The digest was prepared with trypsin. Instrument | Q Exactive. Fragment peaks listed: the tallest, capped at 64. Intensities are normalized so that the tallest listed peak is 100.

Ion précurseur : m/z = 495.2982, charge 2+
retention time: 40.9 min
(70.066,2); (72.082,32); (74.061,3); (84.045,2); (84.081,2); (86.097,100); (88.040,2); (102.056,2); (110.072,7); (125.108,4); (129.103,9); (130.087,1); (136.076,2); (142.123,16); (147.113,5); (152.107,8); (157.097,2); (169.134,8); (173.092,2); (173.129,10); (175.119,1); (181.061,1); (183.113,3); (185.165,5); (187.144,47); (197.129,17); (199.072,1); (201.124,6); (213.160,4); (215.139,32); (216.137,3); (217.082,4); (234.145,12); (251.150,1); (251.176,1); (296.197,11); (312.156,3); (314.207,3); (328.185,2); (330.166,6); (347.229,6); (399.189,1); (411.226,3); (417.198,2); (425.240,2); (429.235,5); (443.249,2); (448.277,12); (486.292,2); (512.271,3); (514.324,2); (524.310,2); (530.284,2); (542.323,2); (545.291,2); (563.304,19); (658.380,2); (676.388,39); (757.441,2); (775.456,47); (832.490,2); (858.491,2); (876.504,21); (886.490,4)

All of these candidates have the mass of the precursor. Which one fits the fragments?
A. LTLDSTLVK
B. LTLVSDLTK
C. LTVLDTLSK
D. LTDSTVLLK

Option C.

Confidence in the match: secure, 99%
Labelled peaks:
86.097,imm. L/I
187.144,a2
775.456,y7
676.388,y6
215.139,b2
72.082,imm. V
876.504,y8
563.304,y5
197.129,b2-H2O
234.145,y2
448.277,y4
296.197,b3-H2O
173.129,int(TV-CO)
129.103,y1-H2O
347.229,y3
330.166,int(LDT)
201.124,int(TV)
185.165,int(VL-CO)
429.235,int(TVLD)
147.113,y1
217.082,int(DT)
213.160,int(VL)
312.156,int(LDT-H2O)
74.061,imm. T
183.113,int(TV-H2O)
216.137,y2-H2O
314.207,b3
858.491,y8-H2O
88.040,imm. D
514.324,a5
542.323,b5
757.441,y7-H2O
443.249,int(LDTL)
524.310,b5-H2O
417.198,int(DTLS)
328.185,int(VLD)
545.291,y5-H2O
658.380,y6-H2O
84.081,imm. K-NH3
486.292,parent-H2O^2
199.072,int(DT-H2O)
130.087,y1-NH3